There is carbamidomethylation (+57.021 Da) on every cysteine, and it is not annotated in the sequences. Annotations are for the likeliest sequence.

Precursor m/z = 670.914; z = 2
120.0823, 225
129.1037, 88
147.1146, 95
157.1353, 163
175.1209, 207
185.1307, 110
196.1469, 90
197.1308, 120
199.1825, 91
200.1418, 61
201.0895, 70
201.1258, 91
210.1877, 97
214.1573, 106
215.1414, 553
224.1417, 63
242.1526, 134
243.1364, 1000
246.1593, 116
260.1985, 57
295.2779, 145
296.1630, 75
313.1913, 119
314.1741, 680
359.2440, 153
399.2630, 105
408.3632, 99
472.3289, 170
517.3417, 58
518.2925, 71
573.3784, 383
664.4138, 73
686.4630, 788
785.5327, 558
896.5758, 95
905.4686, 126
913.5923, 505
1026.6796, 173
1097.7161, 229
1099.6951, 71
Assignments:
| m/z | ion |
|---|---|
| 175.1209 | y1 +R |
| 246.1593 | y2 +A |
| 359.2440 | y3 +L |
| 472.3289 | y4 +L |
| 573.3784 | y5 +T |
| 686.4630 | y6 +L |
| 785.5327 | y7 +V |
| 913.5923 | y8 +Q |
| 1026.6796 | y9 +L |
| 1097.7161 | y10 +A |
| 243.1364 | b2 +LE |
| 314.1741 | b3 +A |
| 296.1630 | b3-H2O |
| 215.1414 | a2 |
| 157.1353 | AL-CO internal |
| 185.1307 | AL internal |
| 201.0895 | EA internal |
| 214.1573 | LQ-CO internal |
| 242.1526 | LQ internal |
| 313.1913 | ALQ internal |
| 399.2630 | TLLA internal |
Best candidate: LEALQVLTLLAR at M+1 (prob. 90%)
Modified residues: none
Share of listed intensity explained: 78%
Cleavages seen: 10 of 11
Taxon: Homo sapiens

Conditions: The sample analysed here came from Homo sapiens. Digestion enzyme: trypsin. Fragmentation = HCD.